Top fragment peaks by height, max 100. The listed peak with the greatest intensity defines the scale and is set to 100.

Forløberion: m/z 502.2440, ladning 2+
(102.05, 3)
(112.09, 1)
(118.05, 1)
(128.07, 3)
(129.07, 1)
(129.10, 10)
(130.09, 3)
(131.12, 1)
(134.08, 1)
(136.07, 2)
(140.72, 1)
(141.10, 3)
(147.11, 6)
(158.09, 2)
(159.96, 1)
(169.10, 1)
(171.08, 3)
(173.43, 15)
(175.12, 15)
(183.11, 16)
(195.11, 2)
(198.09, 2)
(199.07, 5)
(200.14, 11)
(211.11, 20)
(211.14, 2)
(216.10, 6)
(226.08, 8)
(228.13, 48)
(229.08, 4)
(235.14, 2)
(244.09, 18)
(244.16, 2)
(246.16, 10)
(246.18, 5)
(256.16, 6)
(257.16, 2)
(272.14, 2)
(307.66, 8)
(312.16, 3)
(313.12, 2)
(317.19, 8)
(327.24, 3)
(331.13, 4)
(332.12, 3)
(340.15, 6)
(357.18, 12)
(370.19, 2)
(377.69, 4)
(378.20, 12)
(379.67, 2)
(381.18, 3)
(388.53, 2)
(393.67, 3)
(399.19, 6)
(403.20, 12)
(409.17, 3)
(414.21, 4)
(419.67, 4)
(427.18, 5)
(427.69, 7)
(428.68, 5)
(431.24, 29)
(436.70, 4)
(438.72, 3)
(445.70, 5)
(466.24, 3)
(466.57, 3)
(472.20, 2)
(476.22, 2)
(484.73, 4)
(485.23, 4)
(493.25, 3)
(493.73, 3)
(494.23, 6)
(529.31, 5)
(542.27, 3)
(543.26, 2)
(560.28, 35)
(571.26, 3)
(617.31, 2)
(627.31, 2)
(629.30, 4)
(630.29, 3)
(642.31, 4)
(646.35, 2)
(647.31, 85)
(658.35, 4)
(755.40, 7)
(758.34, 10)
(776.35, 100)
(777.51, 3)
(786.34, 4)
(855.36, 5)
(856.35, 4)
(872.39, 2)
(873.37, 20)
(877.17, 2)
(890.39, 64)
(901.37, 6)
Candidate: INESENAAR (firm)
Molecular formula: C39H66N14O17
Theoretical neutral mass: 1002.4730 Da
Error: +0.4 ppm
Explained intensity: 65%
Bond coverage: 8 of 8
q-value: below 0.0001
Organism: [Clostridium] asparagiforme
Order not shown by the fragments: none
Assignments: 102.05 -> imm(E), 112.09 -> imm(R-NH3), 158.09 -> y1-NH3, 175.12 -> y1, 200.14 -> a2, 211.11 -> b2-NH3, 216.10 -> internal NE-CO, 226.08 -> internal NE-H2O, 228.13 -> b2, 244.09 -> internal NE, 246.16 -> y2, 317.19 -> y3, 340.15 -> b3-NH3, 357.18 -> b3, 379.67 -> y7-H2O 2+, 414.21 -> y4-NH3, 427.18 -> b4-NH3, 431.24 -> y4, 436.70 -> y8-H2O 2+, 445.70 -> y8 2+, 493.73 -> precursor-NH3 2+, 542.27 -> y5-H2O, 543.26 -> y5-NH3, 560.28 -> y5, 629.30 -> y6-H2O, 647.31 -> y6, 776.35 -> y7, 872.39 -> y8-H2O, 873.37 -> y8-NH3, 890.39 -> y8

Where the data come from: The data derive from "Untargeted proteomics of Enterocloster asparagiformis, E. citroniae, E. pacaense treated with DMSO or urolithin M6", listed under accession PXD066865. Sample details: material: cell lysate; treatment: vehicle (DMSO); time: 4 h. Peptides were produced with trypsin as the protease. Instrument = Orbitrap Fusion.